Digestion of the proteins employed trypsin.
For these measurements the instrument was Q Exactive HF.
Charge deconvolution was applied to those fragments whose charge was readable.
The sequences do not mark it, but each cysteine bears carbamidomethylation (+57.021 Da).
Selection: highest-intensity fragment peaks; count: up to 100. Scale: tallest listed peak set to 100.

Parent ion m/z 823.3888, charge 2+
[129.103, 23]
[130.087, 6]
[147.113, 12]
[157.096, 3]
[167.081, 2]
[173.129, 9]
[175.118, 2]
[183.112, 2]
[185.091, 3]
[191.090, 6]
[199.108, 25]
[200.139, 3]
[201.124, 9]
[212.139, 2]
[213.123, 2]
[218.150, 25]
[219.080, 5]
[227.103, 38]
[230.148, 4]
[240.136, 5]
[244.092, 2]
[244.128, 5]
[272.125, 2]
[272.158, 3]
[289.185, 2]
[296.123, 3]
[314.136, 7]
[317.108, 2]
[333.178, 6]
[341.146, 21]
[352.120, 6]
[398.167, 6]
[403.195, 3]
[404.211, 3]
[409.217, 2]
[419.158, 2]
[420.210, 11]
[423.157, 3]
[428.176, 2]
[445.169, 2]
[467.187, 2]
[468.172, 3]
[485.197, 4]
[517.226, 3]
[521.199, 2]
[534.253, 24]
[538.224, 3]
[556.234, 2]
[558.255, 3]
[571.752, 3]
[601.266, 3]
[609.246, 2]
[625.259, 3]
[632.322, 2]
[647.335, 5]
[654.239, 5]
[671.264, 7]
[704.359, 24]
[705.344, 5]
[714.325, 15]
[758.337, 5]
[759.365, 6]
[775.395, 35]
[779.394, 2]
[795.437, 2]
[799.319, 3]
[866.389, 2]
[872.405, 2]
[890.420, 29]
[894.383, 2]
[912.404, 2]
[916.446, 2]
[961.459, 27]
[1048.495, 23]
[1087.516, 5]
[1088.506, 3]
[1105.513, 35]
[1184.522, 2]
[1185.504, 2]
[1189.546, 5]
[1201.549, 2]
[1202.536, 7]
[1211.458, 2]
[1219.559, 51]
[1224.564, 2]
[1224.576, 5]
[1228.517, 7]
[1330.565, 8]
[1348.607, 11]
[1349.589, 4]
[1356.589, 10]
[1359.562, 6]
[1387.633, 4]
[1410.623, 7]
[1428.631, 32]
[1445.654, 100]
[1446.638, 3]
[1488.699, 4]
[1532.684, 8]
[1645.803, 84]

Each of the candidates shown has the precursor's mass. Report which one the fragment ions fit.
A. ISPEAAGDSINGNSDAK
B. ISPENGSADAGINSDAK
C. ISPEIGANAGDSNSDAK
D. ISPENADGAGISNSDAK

B
b and y ion matches: 11 for A, 18 for B, 11 for C and 13 for D.

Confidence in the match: 99%
Ions assigned: 129.103 -> y1-H2O+ | 130.087 -> y1-NH3+ | 147.113 -> y1+ | 157.096 -> int. SP-CO | 167.081 -> int. SP-H2O | 173.129 -> a2+ | 183.112 -> b2-H2O+ | 185.091 -> int. SP | 199.108 -> int. PE-CO | 200.139 -> y2-H2O+ | 201.124 -> b2+ | 218.150 -> y2+ | 227.103 -> int. PE | 244.092 -> int. EN | 296.123 -> int. SPE-H2O | 314.136 -> int. SPE | 317.108 -> int. NSD | 333.178 -> y3+ | 341.146 -> int. PEN | 398.167 -> int. PENG | 420.210 -> y4+ | 428.176 -> int. SPEN | 485.197 -> int. PENGS | 517.226 -> y5-NH3+ | 534.253 -> y5+ | 556.234 -> int. PENGSA | 647.335 -> y6+ | 704.359 -> y7+ | 714.325 -> y15-H2O++ | 758.337 -> y16-NH3++ | 775.395 -> y8+ | 872.405 -> y9-H2O+ | 890.420 -> y9+ | 961.459 -> y10+ | 1048.495 -> y11+ | 1105.513 -> y12+ | 1201.549 -> y13-H2O+ | 1202.536 -> y13-NH3+ | 1219.559 -> y13+ | 1348.607 -> y14+ | 1410.623 -> b15-H2O+ | 1428.631 -> b15+ | 1445.654 -> y15+ | 1532.684 -> y16+